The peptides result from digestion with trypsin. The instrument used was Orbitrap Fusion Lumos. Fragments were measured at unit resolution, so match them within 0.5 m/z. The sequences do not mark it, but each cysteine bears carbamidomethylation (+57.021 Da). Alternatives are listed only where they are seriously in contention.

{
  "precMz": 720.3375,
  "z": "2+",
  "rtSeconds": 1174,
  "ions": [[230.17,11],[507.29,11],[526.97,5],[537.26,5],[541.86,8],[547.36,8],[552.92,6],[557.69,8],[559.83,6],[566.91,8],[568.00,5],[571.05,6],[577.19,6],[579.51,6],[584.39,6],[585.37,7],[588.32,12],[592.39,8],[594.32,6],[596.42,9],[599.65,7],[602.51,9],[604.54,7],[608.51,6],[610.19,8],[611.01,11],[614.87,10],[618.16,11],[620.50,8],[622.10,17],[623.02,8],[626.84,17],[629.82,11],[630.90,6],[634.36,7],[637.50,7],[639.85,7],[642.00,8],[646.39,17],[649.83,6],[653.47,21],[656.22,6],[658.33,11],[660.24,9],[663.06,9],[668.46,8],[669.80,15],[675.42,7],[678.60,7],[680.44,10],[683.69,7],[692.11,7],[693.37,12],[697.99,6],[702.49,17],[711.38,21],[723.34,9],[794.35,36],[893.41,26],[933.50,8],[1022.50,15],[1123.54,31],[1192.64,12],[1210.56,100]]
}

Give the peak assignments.
- 507.29: y4
- 723.34: y6
- 794.35: y7
- 893.41: y8
- 1022.50: y9
- 1123.54: y10
- 1210.56: y11
- 669.80: y12 2+
- 230.17: b2
- 547.36: b5
- 646.39: b6
- 933.50: b9
- 1192.64: y11-H2O
- 711.38: prec-H2O 2+

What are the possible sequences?
TKSTEVATDCAEK, probability 0.99

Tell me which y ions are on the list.
y4, y6, y7, y8, y9, y10, y11 and y12.